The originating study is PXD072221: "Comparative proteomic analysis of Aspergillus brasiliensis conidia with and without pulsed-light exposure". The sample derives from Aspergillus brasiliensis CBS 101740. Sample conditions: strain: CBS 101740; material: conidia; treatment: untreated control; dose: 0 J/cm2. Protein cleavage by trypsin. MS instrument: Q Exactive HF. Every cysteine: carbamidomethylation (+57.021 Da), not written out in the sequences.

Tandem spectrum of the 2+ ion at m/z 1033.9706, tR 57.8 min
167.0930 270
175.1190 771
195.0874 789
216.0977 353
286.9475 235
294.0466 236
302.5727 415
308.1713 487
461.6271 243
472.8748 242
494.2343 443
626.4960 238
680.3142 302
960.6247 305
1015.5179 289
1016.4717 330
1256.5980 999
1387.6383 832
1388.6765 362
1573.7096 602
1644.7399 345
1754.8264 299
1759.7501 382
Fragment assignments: y1 = 175.1190 | y11 = 1256.5980 | y12 = 1387.6383 | y13 = 1573.7096 | y14 = 1644.7399 | b2 = 195.0874 | b3 = 308.1713 | b5 = 494.2343 | b6 = 680.3142 | a2 = 167.0930
Top candidate: GHLDAWMGSTAYQDVYPR (confidence 0.90)
Chemical formula: C92H131N25O28S; Calculated monoisotopic mass: 2065.9316 Da; Explained intensity: 60%; Backbone bonds with an ion: 7 of 17; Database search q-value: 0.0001; Protein's organism: Aspergillus brasiliensis; Precursor neutral mass: 2065.927 Da